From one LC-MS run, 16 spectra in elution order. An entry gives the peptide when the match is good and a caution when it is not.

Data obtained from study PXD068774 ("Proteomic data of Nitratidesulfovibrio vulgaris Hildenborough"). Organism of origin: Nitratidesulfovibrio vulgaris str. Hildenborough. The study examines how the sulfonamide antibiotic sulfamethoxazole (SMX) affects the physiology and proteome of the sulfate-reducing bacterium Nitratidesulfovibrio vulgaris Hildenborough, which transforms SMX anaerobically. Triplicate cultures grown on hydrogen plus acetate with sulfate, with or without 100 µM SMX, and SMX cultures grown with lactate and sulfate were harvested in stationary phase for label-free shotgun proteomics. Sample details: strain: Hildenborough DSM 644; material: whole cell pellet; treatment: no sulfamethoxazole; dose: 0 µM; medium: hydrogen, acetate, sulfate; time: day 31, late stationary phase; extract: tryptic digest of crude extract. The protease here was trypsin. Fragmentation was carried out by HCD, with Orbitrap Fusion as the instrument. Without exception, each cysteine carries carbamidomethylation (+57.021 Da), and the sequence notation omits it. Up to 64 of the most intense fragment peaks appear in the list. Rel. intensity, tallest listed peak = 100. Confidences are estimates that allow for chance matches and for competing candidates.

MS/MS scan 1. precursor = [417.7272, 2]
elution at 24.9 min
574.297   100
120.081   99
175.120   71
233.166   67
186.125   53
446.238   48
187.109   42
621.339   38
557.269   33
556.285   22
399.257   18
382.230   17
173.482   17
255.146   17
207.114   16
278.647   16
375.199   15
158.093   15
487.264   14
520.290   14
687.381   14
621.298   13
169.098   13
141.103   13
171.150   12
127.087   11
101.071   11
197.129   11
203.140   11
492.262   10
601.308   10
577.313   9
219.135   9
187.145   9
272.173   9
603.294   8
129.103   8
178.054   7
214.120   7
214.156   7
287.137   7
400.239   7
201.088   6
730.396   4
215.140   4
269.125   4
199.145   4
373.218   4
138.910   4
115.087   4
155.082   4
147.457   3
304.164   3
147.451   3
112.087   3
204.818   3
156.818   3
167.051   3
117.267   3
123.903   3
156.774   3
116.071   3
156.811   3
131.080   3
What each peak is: 175.120 y1; 304.164 y2; 375.199 y3; 446.238 y4; 574.297 y5; 687.381 y6; 158.093 y1-NH3; 287.137 y2-NH3; 556.285 y5-H2O; 557.269 y5-NH3; 278.647 y5-H2O 2+; 233.166 a2; 201.088 AE internal; 101.071 Imm-Q; 112.087 Imm-R-NH3; 120.081 Imm-F
Top candidate: FIQAAER
Confidence: very strong
Molecular formula: C37H59N11O11; Protein: Acetyl-coenzyme A carboxylase carboxyl transferase subunits beta/alpha (DVU_2225, Q729X2); Taxon: Nitratidesulfovibrio vulgaris; Order not shown by the fragments: none

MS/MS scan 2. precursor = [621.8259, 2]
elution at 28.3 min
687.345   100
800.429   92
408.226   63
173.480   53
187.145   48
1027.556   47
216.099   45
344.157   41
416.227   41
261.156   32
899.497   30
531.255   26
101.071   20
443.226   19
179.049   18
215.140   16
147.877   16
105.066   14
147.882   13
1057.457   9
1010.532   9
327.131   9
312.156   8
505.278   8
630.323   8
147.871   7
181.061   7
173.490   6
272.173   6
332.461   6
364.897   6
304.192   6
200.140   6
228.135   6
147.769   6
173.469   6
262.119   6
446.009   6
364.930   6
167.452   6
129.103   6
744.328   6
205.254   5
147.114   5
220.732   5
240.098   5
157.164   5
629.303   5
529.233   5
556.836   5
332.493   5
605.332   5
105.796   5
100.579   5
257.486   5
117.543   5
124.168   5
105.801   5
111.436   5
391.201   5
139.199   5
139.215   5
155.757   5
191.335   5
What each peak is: 272.173 y2; 416.227 y4; 531.255 y5; 630.323 y6; 687.345 y7; 800.429 y8; 899.497 y9; 1027.556 y10; 216.099 b2; 344.157 b3; 443.226 b4; 1010.532 y10-NH3; 505.278 y10-H2O 2+; 327.131 b3-NH3; 200.140 QV-CO internal; 228.135 QV internal; 101.071 Imm-Q
Top candidate: SQQVIGVDGSPR
Confidence: very strong
Molecular formula: C51H87N17O19; Protein: Transcriptional regulator, ArsR family/methyltransferase, UbiE/COQ5 family (DVU_0606, Q72EH2); Taxon: Nitratidesulfovibrio vulgaris; Order not shown by the fragments: S1-Q2, G9-S10, P11-R12

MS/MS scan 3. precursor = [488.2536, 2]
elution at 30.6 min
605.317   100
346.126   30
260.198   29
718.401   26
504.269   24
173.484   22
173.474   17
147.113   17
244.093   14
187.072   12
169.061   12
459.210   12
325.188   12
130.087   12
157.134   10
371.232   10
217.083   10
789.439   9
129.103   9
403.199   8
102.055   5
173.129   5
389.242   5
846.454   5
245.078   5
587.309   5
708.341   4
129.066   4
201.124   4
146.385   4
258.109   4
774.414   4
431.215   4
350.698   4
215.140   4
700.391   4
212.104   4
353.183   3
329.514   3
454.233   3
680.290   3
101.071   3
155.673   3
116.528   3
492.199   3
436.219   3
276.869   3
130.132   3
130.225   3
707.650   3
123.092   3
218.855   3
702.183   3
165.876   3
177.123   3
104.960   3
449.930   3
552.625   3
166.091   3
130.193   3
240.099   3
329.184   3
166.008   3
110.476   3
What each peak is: 147.113 y1; 260.198 y2; 389.242 y3; 504.269 y4; 605.317 y5; 718.401 y6; 789.439 y7; 846.454 y8; 187.072 b2; 258.109 b3; 129.103 y1-H2O; 130.087 y1-NH3; 371.232 y3-H2O; 587.309 y5-H2O; 700.391 y6-H2O; 350.698 y6-H2O 2+; 169.061 b2-H2O; 240.099 b3-H2O; 353.183 b4-H2O; 454.233 b5-H2O; 102.055 a1; 101.071 GA-CO internal; 129.066 GA internal; 215.140 LT internal; 217.083 TD internal; 245.078 DE internal; 346.126 TDE internal; 459.210 LTDE internal
Top candidate: EGALTDEIK
Confidence: very strong
Molecular formula: C41H70N10O17; Protein: DNA-directed RNA polymerase subunit beta (rpoB, Q727C7); Taxon: Nitratidesulfovibrio vulgaris; Order not shown by the fragments: none

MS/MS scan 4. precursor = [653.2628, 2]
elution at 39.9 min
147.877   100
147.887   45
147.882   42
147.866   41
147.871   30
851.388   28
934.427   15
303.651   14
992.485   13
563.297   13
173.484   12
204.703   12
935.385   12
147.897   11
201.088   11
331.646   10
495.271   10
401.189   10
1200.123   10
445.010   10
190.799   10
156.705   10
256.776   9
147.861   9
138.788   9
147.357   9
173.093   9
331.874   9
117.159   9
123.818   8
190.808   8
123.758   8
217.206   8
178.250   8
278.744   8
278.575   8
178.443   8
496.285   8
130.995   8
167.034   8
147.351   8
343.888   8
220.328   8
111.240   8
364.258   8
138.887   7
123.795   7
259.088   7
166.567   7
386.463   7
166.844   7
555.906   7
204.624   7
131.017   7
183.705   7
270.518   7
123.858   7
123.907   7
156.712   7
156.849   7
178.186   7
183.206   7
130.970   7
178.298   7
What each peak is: 563.297 y5; 851.388 y8
Top candidate: FCM[+15.9949]AGCPYGAR
Confidence: weak

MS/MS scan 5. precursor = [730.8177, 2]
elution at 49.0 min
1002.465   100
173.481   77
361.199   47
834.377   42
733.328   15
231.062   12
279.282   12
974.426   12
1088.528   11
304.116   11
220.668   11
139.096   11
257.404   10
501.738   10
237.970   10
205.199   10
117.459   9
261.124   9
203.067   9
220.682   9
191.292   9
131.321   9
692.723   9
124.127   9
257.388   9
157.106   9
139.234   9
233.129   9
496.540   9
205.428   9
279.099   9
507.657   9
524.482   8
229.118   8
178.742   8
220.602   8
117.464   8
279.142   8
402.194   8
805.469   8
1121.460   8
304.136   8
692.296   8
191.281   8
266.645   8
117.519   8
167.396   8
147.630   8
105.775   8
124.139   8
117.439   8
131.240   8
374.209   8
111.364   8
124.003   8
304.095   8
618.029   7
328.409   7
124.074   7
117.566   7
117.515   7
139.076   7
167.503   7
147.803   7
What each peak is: 361.199 y2; 733.328 y6; 834.377 y7; 1002.465 y9; 501.738 y9 2+; 231.062 b2; 203.067 a2
Top candidate: DDLDPATEGADWR
Confidence: strong
Molecular formula: C61H89N17O25; Protein: Pyruvate flavodoxin/ferredoxin oxidoreductase, thiamine diP-binding domain protein (DVU_3349, Q725S5); Taxon: Nitratidesulfovibrio vulgaris; Order not shown by the fragments: L3-D4, P5-A6, E8-D11, W12-R13

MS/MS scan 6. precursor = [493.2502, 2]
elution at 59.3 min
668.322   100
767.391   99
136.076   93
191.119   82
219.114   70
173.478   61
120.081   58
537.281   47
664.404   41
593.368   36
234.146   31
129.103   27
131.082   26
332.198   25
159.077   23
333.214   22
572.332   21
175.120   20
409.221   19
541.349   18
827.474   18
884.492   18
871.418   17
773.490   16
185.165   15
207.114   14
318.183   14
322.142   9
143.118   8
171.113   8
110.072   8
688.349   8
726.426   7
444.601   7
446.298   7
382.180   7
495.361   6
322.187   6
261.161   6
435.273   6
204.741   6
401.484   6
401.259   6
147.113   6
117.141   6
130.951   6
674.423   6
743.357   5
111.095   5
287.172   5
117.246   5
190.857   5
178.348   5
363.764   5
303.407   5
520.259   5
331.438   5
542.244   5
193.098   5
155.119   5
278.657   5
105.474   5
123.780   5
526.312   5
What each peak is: 175.120 y1; 409.221 y3; 537.281 y4; 668.322 y5; 767.391 y6; 219.114 b2; 318.183 b3; 520.259 y4-NH3; 191.119 a2; 120.081 Imm-F
Top candidate: AFVMQFSR
Confidence: very strong
Molecular formula: C45H68N12O11S; Protein: Oxidoreductase, short-chain dehydrogenase/reductase family (DVU_1784, Q72B54); Taxon: Nitratidesulfovibrio vulgaris; Order not shown by the fragments: A1-F2, F6-S7
Likely co-fragmented peptide: TGYAFLVSK [z=2] - 147.113 y1; 159.077 b2; 234.146 y2; 322.142 b3; 333.214 y3; 446.298 y4; 593.368 y5; 664.404 y6; 827.474 y7; 884.492 y8

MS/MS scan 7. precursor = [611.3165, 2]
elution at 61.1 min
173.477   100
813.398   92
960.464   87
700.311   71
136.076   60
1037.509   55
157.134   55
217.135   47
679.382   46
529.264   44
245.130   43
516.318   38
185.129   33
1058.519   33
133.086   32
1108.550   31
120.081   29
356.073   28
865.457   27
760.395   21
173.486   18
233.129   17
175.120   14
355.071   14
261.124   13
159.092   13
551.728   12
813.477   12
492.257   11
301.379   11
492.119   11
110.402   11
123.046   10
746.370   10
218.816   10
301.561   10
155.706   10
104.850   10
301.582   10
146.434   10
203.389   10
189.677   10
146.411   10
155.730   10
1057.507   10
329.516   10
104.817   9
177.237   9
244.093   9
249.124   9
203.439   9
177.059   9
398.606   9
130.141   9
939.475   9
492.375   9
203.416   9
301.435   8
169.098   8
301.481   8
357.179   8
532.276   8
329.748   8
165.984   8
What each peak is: 516.318 y5; 679.382 y6; 865.457 y7; 1037.509 y9; 1108.550 y10; 185.129 b2; 357.179 b4; 1057.507 b10-H2O; 157.134 a2; 244.093 AGD internal; 136.076 Imm-Y; 159.092 Imm-W
Top candidate: LAGDWYAANLK
Confidence: very strong
Molecular formula: C57H84N14O16; Protein: NAD-dependent epimerase/dehydratase family protein (DVU_0319, Q72F95); Taxon: Nitratidesulfovibrio vulgaris; Order not shown by the fragments: G3-D4, A7-K11

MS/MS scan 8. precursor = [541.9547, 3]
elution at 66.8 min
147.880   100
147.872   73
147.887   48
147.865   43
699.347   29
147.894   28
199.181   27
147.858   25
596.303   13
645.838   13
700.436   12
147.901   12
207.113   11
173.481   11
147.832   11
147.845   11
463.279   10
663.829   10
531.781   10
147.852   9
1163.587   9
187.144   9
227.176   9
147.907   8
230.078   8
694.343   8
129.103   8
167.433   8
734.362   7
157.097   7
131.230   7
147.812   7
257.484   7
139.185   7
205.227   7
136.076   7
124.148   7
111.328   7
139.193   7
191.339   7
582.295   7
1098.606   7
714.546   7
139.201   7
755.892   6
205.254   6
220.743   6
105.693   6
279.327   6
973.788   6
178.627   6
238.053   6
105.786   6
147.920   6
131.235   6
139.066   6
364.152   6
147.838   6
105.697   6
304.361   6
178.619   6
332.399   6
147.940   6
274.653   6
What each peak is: 734.362 y6; 1163.587 y10; 582.295 y10 2+; 663.829 y11 2+; 699.347 y12 2+; 755.892 y13 2+; 227.176 b2; 129.103 y1-H2O; 199.181 a2; 136.076 Imm-Y
Top candidate: LLAYEATKDLETEK
Confidence: strong
Molecular formula: C72H118N16O26; Protein: Uracil phosphoribosyltransferase (upp, Q72DA4); Taxon: Nitratidesulfovibrio vulgaris; Order not shown by the fragments: E5-K8, D9-K14

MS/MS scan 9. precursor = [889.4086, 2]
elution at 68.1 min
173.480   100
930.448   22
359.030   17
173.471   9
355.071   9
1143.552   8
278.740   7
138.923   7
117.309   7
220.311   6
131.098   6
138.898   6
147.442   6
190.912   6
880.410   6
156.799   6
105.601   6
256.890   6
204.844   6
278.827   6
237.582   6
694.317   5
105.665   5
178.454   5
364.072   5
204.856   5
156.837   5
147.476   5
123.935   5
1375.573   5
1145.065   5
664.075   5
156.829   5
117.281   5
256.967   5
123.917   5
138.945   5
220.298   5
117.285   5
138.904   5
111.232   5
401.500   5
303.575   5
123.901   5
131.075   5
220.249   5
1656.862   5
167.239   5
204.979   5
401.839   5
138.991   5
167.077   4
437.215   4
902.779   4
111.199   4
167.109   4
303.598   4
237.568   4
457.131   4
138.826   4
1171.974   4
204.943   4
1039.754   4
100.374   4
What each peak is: 437.215 y3; 694.317 y5; 930.448 y7; 1143.552 y9; 880.410 p-H2O 2+
Top candidate: EGYDAVNVHVEQFDR
Confidence: strong
Molecular formula: C77H112N22O27; Protein: Pyridine nucleotide-disulfide oxidoreductase (DVU_3212, Q726E1); Taxon: Nitratidesulfovibrio vulgaris; Order not shown by the fragments: E1-V6, N7-V8, H9-V10, E11-Q12, F13-R15

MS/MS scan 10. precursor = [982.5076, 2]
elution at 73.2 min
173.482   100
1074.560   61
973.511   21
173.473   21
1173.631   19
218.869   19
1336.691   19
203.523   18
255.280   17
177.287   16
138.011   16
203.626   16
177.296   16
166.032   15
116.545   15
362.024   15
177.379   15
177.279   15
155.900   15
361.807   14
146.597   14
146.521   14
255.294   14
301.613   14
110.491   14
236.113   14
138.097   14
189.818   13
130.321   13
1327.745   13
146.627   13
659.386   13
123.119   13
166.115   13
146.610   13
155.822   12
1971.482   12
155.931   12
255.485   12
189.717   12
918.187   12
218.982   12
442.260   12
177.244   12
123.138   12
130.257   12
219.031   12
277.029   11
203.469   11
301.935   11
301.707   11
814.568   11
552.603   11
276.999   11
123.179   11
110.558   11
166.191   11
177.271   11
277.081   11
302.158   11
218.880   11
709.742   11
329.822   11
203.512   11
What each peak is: 659.386 y6; 973.511 y9; 1074.560 y10; 1173.631 y11; 1336.691 y12
Top candidate: LSLDAQYVTGEQVLSQGR
Confidence: strong
Molecular formula: C84H138N24O30; Protein: TonB-dependent receptor (DVU_0100, Q72FW3); Taxon: Nitratidesulfovibrio vulgaris; Order not shown by the fragments: L1-Q6, G10-Q12, V13-R18

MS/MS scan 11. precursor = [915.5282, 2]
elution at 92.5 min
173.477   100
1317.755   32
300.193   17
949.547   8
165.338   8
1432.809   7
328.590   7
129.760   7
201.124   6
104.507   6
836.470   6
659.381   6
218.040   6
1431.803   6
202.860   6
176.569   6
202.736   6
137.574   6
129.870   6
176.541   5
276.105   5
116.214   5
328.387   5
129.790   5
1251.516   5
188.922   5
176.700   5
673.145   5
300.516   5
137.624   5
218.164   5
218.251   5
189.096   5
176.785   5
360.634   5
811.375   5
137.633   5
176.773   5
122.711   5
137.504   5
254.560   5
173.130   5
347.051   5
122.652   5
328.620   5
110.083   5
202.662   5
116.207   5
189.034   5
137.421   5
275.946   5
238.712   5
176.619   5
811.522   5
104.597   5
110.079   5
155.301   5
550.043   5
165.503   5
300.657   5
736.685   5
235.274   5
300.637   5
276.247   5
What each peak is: 836.470 y8; 949.547 y9; 1317.755 y13; 659.381 y13 2+; 1431.803 y14; 201.124 b2; 300.193 b3; 173.130 a2; 1432.809 y14 isotope
Top candidate: TVVVNPGTLLSGGYVVVR
Confidence: strong
Molecular formula: C83H140N22O24; Protein: Ser/Thr protein phosphatase family protein (DVU_0367, Q72F48); Taxon: Nitratidesulfovibrio vulgaris; Order not shown by the fragments: T1-V2, P6-L9, S11-R18

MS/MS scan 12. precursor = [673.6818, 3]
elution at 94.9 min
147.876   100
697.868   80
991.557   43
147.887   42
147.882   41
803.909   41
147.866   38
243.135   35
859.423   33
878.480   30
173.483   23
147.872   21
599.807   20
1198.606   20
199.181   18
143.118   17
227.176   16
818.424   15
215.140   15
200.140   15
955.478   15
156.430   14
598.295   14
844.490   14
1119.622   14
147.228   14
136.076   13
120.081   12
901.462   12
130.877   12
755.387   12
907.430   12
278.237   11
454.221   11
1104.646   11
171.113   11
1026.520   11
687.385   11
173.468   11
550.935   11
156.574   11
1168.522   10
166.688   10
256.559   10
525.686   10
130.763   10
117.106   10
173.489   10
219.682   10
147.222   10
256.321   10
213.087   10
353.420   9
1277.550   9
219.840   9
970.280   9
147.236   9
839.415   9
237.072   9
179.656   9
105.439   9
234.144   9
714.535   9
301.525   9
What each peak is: 687.385 y7; 818.424 y8; 955.478 y9; 1026.520 y10; 1198.606 y12; 599.807 y12 2+; 697.868 y14 2+; 755.387 y15 2+; 803.909 y16 2+; 171.113 b2; 859.423 y17-H2O 2+; 143.118 a2
Top candidate: LGIEPDPVTAAHMAELAGAR
Confidence: strong
Molecular formula: C87H143N25O28S; Protein: Pyridoxine 5'-phosphate synthase (pdxJ, Q3V891); Taxon: Nitratidesulfovibrio vulgaris; Order not shown by the fragments: L1-G2, I3-E4, P7-V8, T9-A10, A14-R20

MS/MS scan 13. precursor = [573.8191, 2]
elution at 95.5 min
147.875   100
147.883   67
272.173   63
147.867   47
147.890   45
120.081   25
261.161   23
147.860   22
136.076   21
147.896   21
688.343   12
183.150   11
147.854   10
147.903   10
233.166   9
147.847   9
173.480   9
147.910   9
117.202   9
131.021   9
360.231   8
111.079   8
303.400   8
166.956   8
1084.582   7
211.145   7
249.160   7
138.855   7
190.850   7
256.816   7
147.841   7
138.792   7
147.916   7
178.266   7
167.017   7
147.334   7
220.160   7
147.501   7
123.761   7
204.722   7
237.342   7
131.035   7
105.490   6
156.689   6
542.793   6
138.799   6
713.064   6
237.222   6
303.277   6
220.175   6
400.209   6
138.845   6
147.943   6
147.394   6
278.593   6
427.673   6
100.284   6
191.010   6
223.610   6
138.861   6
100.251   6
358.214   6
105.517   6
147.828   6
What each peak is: 272.173 y2; 688.343 y6; 261.161 b2; 360.231 b3; 233.166 a2; 120.081 Imm-F
Top candidate: FLVVFPGDPR
Confidence: strong
Molecular formula: C56H83N13O13; Protein: Nitroreductase family protein (DVU_2764, Q727U0); Taxon: Nitratidesulfovibrio vulgaris; Order not shown by the fragments: F1-L2, F5-D8, P9-R10

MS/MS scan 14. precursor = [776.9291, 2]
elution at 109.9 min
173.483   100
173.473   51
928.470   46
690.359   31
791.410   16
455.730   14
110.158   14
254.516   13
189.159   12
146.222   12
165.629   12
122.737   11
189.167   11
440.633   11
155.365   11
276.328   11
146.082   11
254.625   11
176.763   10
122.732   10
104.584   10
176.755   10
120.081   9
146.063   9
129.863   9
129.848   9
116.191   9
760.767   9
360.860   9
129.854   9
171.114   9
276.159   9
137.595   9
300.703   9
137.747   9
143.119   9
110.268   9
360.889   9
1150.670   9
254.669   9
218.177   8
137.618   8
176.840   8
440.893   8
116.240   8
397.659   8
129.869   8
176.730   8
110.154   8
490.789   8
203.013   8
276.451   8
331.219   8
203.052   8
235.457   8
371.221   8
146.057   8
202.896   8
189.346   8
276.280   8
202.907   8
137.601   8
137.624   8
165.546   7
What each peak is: 690.359 y6; 791.410 y7; 928.470 y8; 171.114 b2; 455.730 y8-H2O 2+; 143.119 a2; 120.081 Imm-F
Top candidate: AVLDLLHTPAFAER
Confidence: strong
Molecular formula: C71H113N19O20; Protein: Molybdopterin molybdenumtransferase (moeA, Q726W6); Taxon: Nitratidesulfovibrio vulgaris; Order not shown by the fragments: A1-V2, L3-L6, P9-R14

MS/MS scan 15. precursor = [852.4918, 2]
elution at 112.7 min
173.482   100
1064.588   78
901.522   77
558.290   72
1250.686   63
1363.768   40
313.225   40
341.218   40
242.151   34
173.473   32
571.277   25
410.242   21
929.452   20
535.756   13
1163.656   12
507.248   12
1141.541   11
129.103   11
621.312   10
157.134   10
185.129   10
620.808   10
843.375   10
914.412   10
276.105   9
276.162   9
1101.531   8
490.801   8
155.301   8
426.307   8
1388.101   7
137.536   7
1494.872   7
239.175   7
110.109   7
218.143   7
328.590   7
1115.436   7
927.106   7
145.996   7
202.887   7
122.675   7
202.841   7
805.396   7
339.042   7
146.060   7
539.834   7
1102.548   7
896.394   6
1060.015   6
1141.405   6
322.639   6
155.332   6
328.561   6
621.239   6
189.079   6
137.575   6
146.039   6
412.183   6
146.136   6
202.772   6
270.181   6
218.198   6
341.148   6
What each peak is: 901.522 y8; 1064.588 y9; 1163.656 y10; 1250.686 y11; 1363.768 y12; 185.129 b2; 242.151 b3; 341.218 b4; 129.103 y1-H2O; 157.134 a2; 313.225 a4; 270.181 LGV internal
Top candidate: ALGVISVYPVMQSVLK
Confidence: strong
Molecular formula: C79H134N18O21S; Protein: Probable glycine dehydrogenase (decarboxylating) subunit 1 (gcvPA, Q72C59); Taxon: Nitratidesulfovibrio vulgaris; Order not shown by the fragments: A1-L2, P9-K16
Likely co-fragmented peptide: TPTGDEEIAVGAVVLATGWQPQDAK [z=3] - 558.290 y5; 843.375 b8; 914.412 b9; 929.452 y8; 1101.531 y10; 1141.541 b12

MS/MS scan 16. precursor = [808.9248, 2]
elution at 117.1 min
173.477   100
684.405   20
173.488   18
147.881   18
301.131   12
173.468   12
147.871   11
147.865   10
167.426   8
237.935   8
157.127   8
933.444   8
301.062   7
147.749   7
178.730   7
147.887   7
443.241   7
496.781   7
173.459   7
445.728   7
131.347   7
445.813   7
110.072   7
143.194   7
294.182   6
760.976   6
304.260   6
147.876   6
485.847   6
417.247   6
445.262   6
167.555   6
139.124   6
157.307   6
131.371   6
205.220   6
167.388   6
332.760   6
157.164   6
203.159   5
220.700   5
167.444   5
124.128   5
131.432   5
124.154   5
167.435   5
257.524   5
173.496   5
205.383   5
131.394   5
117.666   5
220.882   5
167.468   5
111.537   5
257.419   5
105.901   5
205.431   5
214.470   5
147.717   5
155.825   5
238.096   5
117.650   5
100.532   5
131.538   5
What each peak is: 417.247 y5; 684.405 y8; 301.131 b2; 933.444 b8; 110.072 Imm-H
Top candidate: HYTDGLFVPAVGAAAK
Confidence: weak